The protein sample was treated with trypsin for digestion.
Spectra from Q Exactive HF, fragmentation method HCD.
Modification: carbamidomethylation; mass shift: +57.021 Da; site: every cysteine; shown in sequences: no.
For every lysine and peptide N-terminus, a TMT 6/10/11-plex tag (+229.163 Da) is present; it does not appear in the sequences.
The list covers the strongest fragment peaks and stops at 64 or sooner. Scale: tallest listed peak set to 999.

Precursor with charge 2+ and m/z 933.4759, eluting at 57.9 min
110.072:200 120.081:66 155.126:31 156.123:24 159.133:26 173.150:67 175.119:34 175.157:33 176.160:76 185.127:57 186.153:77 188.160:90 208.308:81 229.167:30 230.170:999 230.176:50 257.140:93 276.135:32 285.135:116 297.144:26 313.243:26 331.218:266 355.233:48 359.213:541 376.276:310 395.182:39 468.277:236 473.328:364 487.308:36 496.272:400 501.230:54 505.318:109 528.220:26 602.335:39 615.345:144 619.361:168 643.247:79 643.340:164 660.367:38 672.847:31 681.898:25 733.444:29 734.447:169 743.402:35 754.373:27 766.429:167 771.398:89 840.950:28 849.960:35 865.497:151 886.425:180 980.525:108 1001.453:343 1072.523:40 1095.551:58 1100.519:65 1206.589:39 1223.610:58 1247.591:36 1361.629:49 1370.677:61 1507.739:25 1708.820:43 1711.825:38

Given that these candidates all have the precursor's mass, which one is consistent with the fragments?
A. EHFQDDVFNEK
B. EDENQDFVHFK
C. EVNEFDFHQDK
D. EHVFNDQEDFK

The answer is EHFQDDVFNEK, option A. The counts of b and y ions that match are 21 for A, 4 for B, 6 for C and 6 for D.

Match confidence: firm
Annotated peaks:
110.072: immonium H
120.081: immonium F
230.170: cleaved tag
257.140: int(HF-28)
276.135: int(FQ)
285.135: int(HF)
331.218: a1
359.213: b1
376.276: y1
468.277: a2
487.308: y2-18
496.272: b2
501.230: b6^2+
505.318: y2
528.220: int(HFQD)
602.335: y3-17
615.345: a3
619.361: y3
643.340: b3
743.402: a4
754.373: y10^2+
766.429: y4
771.398: b4
865.497: y5
886.425: b5
980.525: y6
1001.453: b6
1072.523: a7
1095.551: y7
1100.519: b7
1206.589: y8-17
1223.610: y8
1247.591: b8
1361.629: b9
1370.677: y9
1507.739: y10